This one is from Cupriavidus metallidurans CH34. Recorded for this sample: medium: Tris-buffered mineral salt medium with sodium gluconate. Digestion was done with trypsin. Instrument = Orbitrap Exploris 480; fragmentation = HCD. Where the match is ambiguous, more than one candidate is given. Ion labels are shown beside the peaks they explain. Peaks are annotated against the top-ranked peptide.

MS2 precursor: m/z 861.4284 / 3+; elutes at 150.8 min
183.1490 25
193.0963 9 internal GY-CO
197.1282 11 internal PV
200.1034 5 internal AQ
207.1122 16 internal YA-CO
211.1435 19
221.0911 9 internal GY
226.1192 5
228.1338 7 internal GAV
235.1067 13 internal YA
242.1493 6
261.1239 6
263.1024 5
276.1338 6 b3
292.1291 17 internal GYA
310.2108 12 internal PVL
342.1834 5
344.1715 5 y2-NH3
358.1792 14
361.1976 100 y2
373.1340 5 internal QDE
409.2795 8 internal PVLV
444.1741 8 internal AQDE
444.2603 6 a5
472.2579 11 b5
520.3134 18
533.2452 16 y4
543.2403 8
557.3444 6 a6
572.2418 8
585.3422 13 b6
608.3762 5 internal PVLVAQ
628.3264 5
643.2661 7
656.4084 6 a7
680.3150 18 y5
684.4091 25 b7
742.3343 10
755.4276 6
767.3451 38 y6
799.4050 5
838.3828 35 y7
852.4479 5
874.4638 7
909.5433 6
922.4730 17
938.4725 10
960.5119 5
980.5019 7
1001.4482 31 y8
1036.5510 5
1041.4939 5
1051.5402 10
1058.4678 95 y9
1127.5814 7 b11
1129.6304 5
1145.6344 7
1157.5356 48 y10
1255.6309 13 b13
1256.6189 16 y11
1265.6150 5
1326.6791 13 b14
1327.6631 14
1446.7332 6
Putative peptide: AGFPVLVAQDEAGAVVGYASFGDWR, 99%
Formula: C119H172N30O35; Precursor mass error: +1.3 ppm; Bonds covered: 15 of 24; From protein: Acetyltransferase, GNAT family (Rmet_5068, Q1LD46); Residues: 39-63; Organism: Cupriavidus metallidurans; Measured neutral mass: 2581.263 Da